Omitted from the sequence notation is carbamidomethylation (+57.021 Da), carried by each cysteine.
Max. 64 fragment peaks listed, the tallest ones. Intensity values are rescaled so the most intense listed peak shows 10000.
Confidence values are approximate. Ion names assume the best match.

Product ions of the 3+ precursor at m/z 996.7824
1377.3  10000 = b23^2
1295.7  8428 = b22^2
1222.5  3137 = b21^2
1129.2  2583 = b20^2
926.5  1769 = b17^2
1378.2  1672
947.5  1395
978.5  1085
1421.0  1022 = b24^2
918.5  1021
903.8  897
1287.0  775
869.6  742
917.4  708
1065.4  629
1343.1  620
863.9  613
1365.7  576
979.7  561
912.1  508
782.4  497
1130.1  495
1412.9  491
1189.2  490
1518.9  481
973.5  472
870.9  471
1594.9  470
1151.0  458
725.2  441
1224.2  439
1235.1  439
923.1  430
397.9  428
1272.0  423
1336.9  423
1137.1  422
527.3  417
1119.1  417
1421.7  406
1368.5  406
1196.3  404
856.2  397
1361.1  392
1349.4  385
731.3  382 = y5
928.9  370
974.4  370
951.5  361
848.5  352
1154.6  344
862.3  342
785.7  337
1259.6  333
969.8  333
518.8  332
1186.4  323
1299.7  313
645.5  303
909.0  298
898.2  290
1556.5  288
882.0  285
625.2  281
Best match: VDAALAEM[+15.9949]KEDGTFDEIYDKWFYSE (0.99)
Mods: oxidation on M8
Molecular formula: C135H190N28O47S
Calculated mass: 2987.3059 Da
Mass error: +6.5 ppm
Bond coverage: 6 of 24
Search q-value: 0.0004
Species: Trichococcus patagoniensis

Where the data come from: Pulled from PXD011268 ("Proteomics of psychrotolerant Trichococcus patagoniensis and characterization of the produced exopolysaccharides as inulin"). Material from Trichococcus patagoniensis was analysed. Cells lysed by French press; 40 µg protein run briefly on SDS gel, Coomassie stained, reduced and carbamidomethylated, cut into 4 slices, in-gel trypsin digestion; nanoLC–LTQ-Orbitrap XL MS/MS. Recorded for this sample: strain: DSM 18806T; material: cells; treatment: growth at 30 °C; extract: French press lysate, in-gel tryptic digest; fraction: gel slice c. The peptides result from digestion with trypsin. Fragmentation method: CID. Fragment masses are of low resolution, good to about 0.5 m/z.